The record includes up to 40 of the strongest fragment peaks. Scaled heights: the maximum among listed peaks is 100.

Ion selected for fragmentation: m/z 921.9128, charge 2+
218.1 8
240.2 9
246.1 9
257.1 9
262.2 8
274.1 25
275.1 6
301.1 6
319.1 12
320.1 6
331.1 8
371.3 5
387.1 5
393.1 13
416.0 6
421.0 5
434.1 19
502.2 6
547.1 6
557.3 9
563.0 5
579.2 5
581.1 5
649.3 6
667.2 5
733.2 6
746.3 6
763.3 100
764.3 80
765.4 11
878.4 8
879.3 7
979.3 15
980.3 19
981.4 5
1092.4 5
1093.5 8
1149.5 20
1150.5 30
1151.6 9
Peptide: IC[+57.0215]GTDFGLTDPSWMSR
ID confidence: near certain
Molecular formula: C79H119N21O26S2; Theoretical neutral mass: 1841.8077 Da; Share of listed intensity explained: 44%; Bond coverage: 11 of 15
Explained peaks: a2 = 246.1, y2 = 262.2, b2 = 274.1, b3 = 331.1, y3 = 393.1, b5 = 547.1, y4 = 579.2, b7-H2O = 733.2, y6-NH3 = 746.3, y6 = 763.3, y7 = 878.4, y8 = 979.3, y9 = 1092.4, y10 = 1149.5

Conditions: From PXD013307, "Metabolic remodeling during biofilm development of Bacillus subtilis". Species sampled: Bacillus subtilis subsp. subtilis NCIB 3610 = ATCC 6051 = DSM 10. Sample details: strain: NCIB 3610; material: pellicle biofilm cells; time: 28 h. Protein cleavage by trypsin. For these spectra the fragmentation method was HCD. Fragment m/z values are accurate only to about 0.5.